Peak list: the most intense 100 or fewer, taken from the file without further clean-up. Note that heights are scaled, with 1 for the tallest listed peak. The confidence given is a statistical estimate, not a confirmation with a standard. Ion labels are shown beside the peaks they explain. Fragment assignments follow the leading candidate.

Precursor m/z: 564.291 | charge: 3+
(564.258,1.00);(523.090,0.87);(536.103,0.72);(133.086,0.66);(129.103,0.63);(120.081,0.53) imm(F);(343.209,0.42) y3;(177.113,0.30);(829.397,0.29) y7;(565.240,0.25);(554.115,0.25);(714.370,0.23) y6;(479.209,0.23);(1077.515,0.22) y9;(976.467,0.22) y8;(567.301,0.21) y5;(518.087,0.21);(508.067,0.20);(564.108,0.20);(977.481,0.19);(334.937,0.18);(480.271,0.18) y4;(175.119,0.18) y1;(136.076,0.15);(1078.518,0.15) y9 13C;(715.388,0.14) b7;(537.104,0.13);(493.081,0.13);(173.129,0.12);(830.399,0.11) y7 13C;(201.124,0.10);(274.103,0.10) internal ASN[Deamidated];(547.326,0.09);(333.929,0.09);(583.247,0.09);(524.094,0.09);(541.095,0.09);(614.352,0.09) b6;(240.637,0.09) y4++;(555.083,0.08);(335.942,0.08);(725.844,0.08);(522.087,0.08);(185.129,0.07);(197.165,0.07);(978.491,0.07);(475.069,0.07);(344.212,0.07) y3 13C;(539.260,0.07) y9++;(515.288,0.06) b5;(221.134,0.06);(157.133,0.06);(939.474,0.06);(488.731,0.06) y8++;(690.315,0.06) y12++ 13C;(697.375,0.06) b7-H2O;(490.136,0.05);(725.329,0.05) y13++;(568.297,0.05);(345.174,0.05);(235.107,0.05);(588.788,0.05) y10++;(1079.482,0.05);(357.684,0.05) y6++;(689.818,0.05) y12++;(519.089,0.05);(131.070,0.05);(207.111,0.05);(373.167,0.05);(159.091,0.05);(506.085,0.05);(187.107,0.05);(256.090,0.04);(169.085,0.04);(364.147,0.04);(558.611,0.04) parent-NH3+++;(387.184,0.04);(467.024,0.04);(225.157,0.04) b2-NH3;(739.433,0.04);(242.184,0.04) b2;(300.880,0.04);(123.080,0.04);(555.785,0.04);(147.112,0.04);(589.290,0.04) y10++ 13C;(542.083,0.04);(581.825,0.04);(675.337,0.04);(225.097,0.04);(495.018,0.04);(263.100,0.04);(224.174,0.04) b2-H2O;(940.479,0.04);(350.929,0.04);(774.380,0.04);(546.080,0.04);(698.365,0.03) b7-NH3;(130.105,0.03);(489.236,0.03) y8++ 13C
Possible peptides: {"KLASN[Deamidated]VTFN[Deamidated]FSHPAR": "98%"}
Modifications: deamidation on N5 and deamidation on N9
Explained intensity: 30%
Bond coverage: 11 of 14

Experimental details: In terms of species, the sample is from Cricetulus griseus. Cell surface glycans oxidised with periodate, labelled with biocytin hydrazide; lysis, trypsin digestion, streptavidin capture of glycopeptides, PNGaseF release; nano-LC-ESI-MS/MS on Q Exactive HF-X. Sample conditions: strain: CHO cells; material: cells; extract: cell surface capture N-glycopeptides (biotin hydrazide, streptavidin, PNGaseF release). The digesting enzyme was trypsin. These spectra were measured on Q Exactive HF-X.